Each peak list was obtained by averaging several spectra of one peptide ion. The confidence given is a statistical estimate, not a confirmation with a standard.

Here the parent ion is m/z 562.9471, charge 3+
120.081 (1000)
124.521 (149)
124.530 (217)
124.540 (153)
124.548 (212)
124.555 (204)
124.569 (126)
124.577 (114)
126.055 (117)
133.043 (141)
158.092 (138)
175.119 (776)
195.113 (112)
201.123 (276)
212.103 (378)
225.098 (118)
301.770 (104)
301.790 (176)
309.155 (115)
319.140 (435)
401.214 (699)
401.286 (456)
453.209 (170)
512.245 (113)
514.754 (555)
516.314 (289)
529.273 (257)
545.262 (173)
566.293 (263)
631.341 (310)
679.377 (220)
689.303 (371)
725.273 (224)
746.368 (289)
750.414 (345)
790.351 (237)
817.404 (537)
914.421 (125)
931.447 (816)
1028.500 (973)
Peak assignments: F immonium at 120.081; C(cam) immonium at 133.043; y1-17 at 158.092; y1 at 175.119; a2 at 201.123; y3 at 401.214; b4 at 453.209; y4-17 at 512.245; y4 at 529.273; b5 at 566.293; b6 at 679.377; y5 at 689.303; b7 at 750.414; y6 at 790.351
Proposed peptide: DISHLLAFTC[+57.0215]QPER (prob. 0.99)
Matched intensity: 40%
Protein match: Probable zinc protease PqqL (pqqL, P31828)
Taxon: Escherichia coli
Residues whose order the peaks leave open: D1-H4, P12-E13

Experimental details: organism=Escherichia coli. Precursors were fragmented using HCD.